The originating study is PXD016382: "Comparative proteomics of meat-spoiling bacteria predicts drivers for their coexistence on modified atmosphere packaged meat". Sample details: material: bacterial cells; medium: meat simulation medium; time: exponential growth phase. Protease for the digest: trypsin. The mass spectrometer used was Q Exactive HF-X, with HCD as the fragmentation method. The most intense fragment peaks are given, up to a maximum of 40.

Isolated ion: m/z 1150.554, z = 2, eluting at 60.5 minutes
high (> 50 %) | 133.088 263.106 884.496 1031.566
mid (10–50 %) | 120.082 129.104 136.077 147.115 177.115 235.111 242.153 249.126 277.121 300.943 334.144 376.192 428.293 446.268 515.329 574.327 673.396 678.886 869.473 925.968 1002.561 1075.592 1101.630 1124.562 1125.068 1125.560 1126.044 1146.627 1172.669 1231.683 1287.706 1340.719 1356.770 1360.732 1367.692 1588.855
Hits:
1. YTM[+15.9949]NWDLESIFPGGSASPALK (prob. 0.90)
Calculated monoisotopic mass: 2299.0831 Da
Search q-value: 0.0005
Protein match: M3 family oligoendopeptidase (RAK27_06750, A0AAW9JS55)
Position in protein: 3-23
Protein's organism: Carnobacterium maltaromaticum
Annotation: 120.082: imm. F | 129.104: y1-18 | 136.077: imm. Y | 147.115: y1 | 428.293: y4 | 515.329: y5 | 673.396: y7 | 884.496: y10 | 1031.566: y11 | 1231.683: y13 | 1360.732: y14 | 1588.855: y16